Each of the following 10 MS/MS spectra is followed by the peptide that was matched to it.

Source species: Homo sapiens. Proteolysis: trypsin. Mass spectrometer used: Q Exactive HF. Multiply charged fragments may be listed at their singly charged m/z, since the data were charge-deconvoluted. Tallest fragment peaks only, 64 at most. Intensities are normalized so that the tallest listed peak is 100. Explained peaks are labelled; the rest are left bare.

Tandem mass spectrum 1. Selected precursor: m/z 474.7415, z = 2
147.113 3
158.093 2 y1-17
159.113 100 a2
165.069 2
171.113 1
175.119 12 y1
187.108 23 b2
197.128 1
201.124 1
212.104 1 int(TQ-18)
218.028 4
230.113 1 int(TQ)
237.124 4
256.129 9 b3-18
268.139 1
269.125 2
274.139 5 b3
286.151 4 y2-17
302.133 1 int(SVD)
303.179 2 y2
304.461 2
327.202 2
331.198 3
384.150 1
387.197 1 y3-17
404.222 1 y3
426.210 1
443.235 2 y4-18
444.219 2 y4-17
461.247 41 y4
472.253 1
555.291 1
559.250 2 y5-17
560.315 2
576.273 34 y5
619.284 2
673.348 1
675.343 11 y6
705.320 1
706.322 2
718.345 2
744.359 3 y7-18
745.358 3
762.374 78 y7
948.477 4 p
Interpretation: SVSVDGTQR
How sure: 99%
PTMs: none | Residues whose order the peaks leave open: S1-V2

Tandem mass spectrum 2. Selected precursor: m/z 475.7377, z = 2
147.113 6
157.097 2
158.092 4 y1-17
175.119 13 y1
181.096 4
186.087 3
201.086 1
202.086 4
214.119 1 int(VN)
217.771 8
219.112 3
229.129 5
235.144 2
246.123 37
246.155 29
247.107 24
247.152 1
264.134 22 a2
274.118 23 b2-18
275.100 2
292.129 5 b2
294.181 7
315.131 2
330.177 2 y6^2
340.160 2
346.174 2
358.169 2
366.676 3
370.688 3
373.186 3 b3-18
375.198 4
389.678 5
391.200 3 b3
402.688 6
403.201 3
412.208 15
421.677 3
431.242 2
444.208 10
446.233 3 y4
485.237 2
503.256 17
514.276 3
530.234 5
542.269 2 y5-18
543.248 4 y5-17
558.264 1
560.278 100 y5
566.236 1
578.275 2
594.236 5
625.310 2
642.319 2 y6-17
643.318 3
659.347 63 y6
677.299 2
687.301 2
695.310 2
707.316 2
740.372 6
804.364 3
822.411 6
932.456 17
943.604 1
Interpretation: W(+3.99)TVNGDVR
How sure: 90%
PTMs: oxidation to kynurenine on W1 | Residues whose order the peaks leave open: W1-T2, G5-V7

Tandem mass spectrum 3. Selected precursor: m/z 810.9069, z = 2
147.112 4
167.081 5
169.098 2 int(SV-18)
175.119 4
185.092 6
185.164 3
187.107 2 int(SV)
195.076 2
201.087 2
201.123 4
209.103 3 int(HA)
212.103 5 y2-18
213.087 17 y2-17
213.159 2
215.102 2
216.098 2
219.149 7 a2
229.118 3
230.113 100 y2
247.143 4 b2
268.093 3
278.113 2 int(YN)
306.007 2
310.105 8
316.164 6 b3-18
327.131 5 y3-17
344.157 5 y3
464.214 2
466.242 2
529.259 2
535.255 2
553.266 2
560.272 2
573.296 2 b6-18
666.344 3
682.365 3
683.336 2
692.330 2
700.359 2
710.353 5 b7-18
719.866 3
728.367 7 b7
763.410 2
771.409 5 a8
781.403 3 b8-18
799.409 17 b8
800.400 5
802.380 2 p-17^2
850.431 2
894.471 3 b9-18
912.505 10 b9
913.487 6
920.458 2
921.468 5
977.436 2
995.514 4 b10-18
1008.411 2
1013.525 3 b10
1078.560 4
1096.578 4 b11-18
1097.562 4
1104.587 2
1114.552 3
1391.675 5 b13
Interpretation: VFSVGTHAITTYNPN
How sure: 99%
PTMs: none | Residues whose order the peaks leave open: V1-F2, S3-H7, T11-Y12, P14-N15

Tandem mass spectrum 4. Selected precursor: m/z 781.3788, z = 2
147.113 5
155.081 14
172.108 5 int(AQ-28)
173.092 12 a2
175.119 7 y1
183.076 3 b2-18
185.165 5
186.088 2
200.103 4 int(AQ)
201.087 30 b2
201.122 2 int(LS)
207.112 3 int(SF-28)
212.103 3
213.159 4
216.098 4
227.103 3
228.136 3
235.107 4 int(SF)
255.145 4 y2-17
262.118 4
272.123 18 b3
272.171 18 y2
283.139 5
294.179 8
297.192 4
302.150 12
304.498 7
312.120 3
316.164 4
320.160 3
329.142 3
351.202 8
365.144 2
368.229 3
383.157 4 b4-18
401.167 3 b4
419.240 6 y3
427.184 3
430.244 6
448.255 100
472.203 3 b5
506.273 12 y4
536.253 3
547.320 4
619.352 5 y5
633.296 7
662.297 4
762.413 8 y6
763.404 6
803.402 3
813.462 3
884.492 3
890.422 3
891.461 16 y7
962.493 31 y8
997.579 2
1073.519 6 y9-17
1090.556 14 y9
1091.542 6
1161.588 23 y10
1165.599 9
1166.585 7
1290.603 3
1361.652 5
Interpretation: AEAEAQAEE(+14.02)LSFPR
How sure: 90%
PTMs: methylation on E9 | Residues whose order the peaks leave open: A1-E2

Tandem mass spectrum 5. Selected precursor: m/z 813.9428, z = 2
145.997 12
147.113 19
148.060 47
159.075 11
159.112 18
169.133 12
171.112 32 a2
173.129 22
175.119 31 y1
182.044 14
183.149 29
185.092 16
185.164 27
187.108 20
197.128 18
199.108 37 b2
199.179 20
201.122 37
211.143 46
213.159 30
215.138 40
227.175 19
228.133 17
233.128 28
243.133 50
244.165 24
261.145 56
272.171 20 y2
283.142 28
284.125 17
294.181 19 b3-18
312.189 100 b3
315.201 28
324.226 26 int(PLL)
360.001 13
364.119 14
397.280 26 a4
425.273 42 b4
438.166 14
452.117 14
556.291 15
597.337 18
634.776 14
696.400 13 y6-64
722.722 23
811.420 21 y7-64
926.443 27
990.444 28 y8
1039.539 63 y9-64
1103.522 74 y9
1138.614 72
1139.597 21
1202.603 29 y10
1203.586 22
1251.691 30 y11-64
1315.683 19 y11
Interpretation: TPLLVLDDVELM(+15.99)PR
How sure: 99%
PTMs: oxidation on M12 | Residues whose order the peaks leave open: T1-P2, D7-M12

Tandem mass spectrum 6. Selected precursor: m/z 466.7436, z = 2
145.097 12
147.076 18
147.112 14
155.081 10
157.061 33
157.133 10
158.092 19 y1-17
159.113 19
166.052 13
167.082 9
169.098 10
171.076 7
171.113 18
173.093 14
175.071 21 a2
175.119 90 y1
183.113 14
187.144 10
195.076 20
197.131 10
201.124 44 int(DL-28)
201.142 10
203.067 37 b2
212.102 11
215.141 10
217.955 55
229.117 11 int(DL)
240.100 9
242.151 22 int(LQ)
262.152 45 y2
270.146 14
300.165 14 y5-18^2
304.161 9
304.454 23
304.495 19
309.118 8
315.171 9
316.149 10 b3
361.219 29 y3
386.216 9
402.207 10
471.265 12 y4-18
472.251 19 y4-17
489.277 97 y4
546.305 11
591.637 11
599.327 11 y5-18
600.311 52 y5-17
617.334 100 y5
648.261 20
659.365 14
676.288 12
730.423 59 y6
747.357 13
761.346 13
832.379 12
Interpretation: SDLQQVSR
How sure: 99%
PTMs: none | Residues whose order the peaks leave open: S1-D2

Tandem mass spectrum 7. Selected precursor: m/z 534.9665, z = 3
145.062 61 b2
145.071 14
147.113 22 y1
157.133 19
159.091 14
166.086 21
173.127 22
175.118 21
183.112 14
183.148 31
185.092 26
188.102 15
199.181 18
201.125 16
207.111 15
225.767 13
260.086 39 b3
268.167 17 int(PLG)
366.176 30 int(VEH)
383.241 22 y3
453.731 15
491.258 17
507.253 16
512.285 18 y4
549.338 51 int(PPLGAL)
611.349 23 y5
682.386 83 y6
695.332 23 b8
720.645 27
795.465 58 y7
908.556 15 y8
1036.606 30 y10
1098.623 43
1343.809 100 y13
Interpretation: SGDPPLGALLAVEHVK
How sure: 99%
PTMs: none | Residues whose order the peaks leave open: S1-G2, P4-L6, G7-A8, H14-V15

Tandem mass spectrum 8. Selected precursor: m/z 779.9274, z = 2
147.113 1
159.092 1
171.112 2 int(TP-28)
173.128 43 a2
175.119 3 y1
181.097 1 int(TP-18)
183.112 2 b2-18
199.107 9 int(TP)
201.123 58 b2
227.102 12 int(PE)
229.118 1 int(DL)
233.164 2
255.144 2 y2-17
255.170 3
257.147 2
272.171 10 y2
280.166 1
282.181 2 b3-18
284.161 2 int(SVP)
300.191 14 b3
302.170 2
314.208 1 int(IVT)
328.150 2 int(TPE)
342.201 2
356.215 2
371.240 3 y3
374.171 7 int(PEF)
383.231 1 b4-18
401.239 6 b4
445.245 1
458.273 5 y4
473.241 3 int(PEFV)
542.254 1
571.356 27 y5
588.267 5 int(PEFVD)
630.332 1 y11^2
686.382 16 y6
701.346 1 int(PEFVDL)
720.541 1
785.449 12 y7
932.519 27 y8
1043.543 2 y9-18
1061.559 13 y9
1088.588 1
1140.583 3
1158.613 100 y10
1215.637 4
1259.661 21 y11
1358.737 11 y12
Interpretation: SIVTPEFVDLSVPR
How sure: 99%
PTMs: none | Residues whose order the peaks leave open: S1-I2

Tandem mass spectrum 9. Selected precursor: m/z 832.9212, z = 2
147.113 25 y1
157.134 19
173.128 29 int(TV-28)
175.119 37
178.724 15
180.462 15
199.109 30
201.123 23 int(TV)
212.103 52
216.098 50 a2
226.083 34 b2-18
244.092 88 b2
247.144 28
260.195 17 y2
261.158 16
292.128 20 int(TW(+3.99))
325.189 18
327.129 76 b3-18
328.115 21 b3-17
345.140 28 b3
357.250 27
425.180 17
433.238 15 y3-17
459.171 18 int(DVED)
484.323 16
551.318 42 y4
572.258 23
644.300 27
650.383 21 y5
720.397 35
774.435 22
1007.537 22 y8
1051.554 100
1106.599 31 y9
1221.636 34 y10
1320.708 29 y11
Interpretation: NETVDVEDIVTW(+3.99)LK
How sure: 90%
PTMs: oxidation to kynurenine on W12 | Residues whose order the peaks leave open: N1-E2, E7-I9, T11-W12

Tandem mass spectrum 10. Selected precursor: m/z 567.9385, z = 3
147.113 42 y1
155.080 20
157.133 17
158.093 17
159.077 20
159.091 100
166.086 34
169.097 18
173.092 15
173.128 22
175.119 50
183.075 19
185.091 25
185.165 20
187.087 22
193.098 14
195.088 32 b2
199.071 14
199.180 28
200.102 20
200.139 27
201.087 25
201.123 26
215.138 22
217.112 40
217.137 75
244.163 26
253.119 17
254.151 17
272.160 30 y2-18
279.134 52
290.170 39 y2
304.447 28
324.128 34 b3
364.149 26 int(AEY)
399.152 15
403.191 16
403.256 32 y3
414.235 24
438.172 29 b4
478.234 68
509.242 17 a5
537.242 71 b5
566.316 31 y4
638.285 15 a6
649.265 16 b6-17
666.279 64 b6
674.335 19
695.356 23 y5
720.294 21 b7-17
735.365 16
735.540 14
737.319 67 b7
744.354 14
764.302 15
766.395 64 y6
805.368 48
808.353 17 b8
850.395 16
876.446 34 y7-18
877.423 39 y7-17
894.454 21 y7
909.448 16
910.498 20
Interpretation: GHENVEAAQAEYIE(+14.02)K
How sure: 90%
PTMs: methylation on E14 | Residues whose order the peaks leave open: G1-H2